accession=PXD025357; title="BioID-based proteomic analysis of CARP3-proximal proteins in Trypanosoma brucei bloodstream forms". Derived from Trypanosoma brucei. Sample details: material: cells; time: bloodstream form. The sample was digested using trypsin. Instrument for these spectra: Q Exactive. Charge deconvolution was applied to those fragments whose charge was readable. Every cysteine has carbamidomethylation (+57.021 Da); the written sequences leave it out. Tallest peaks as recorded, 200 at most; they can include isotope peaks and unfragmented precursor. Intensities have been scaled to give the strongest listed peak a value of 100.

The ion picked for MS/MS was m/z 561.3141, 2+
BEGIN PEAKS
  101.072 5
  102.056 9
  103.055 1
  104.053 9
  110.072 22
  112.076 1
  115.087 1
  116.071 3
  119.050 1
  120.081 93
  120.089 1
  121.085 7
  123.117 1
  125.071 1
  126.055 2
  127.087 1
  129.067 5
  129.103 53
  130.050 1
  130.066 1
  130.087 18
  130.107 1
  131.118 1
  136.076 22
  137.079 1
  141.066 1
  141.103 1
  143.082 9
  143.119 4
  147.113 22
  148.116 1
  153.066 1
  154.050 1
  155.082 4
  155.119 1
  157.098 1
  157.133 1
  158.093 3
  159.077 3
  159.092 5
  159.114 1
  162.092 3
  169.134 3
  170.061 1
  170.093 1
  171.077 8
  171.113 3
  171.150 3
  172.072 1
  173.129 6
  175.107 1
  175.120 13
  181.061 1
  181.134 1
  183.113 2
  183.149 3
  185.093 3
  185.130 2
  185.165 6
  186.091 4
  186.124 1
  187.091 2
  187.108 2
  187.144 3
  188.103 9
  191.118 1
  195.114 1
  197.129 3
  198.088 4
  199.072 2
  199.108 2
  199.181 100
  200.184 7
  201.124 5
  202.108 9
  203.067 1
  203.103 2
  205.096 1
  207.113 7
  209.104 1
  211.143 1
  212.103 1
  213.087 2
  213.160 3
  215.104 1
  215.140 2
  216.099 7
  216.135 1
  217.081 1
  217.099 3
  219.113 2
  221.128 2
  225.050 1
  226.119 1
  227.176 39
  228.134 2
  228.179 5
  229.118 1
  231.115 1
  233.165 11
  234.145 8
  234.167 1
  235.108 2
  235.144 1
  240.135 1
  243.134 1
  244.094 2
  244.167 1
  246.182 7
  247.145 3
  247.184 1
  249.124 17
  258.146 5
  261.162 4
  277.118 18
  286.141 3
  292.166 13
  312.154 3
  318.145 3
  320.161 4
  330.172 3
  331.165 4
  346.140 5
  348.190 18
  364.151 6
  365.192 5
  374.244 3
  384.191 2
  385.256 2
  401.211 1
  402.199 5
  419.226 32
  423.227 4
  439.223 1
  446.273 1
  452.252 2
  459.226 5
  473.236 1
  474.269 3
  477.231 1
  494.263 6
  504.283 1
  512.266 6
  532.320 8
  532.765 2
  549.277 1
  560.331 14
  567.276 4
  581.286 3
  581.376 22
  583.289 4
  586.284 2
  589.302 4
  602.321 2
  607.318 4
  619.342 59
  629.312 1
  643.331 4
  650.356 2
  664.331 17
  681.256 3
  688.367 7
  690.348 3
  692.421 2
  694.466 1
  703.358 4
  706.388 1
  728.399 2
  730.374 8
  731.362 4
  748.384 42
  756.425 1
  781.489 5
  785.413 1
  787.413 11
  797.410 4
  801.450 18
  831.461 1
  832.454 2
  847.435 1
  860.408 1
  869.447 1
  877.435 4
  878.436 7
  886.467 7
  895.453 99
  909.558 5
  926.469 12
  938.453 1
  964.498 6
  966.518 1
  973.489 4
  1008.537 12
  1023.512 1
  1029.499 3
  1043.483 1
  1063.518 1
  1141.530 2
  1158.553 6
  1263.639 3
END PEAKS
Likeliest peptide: LLFESIANSK - secure
Modified residues: none
Calculated monoisotopic mass: 1120.6128 Da
Precursor mass error: +0.7 ppm
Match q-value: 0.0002
From protein: Clathrin coat assembly protein, putative (Tb11.02.2410, Q385T8)
Position in protein: 268-277
Neutral mass: 1120.614 Da
Assigned peaks: y1 147.113, y2 234.145, y3 348.190, y4 419.226, y6 619.342, y7 748.384, y8 895.453, y9 1008.537, b2 227.176, b3 374.244, y1-H2O 129.103, y1-NH3 130.087, y2-H2O 216.135, y3-NH3 331.165, y4-H2O 401.211, y4-NH3 402.199, y5-NH3++ 258.146, y6-NH3 602.321, y7-H2O 730.374, y7-NH3 731.362, y8-H2O 877.435, y8-H2O++ 439.223, b7-H2O 756.425, a2 199.181, int IA-CO 157.133, int SI-CO 173.129, int SI-H2O 183.113, int IA 185.130, int ES-H2O 199.072, int SI 201.124, int ES 217.081, int LF-CO 233.165, int FE-CO 249.124, int LF 261.162, int FE 277.118, int FES-H2O 346.140, int FES 364.151, imm. E 102.056, imm. F 120.081, imm. F isotope 121.085, y1 isotope 148.116, a2 isotope 200.184, b2 isotope 228.179, int LF-CO isotope 234.167